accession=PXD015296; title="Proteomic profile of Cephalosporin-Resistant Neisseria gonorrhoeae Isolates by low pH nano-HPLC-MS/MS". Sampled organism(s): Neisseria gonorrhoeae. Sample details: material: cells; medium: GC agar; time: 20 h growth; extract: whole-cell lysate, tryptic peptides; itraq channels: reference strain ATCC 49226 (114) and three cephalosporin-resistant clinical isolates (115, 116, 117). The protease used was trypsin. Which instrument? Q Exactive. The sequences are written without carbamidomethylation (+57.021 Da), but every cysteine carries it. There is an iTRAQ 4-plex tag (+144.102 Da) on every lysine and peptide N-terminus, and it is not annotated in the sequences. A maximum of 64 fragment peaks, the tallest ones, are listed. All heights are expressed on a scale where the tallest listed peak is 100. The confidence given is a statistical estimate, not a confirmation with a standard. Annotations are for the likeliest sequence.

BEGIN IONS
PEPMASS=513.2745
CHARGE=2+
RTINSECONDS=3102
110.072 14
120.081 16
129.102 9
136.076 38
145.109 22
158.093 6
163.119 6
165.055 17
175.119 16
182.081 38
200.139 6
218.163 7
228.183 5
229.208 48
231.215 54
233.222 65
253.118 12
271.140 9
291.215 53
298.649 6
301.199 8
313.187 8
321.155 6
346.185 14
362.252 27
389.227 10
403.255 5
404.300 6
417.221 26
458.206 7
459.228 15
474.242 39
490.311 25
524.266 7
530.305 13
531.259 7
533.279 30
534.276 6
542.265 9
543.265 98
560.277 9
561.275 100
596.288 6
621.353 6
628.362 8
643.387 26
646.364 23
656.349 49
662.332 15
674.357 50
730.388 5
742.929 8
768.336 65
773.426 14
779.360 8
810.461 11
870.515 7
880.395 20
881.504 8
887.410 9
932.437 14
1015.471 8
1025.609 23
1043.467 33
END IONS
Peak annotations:
imm Y: 136.08
whole tag: 145.11
y1: 182.08
y2: 253.12
b3: 346.19
a4: 389.23
b4: 417.22
b5: 474.24
a6: 533.28
b6-H2O: 543.27
b6: 561.28
a7: 646.36
b7-H2O: 656.35
b7: 674.36
b8: 773.43
Rank 1: GSGAGSLVAY
Posterior probability: 99%
Modified residues: only the fixed ones | Formula: C42[13C]3H72N11[15N]O15 | Calculated monoisotopic mass: 1024.5311 Da | Mass error: +3.3 ppm | Share of listed intensity explained: 42% | Bonds covered: 7 of 9 | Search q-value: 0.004 | Precursor neutral mass: 1024.534 Da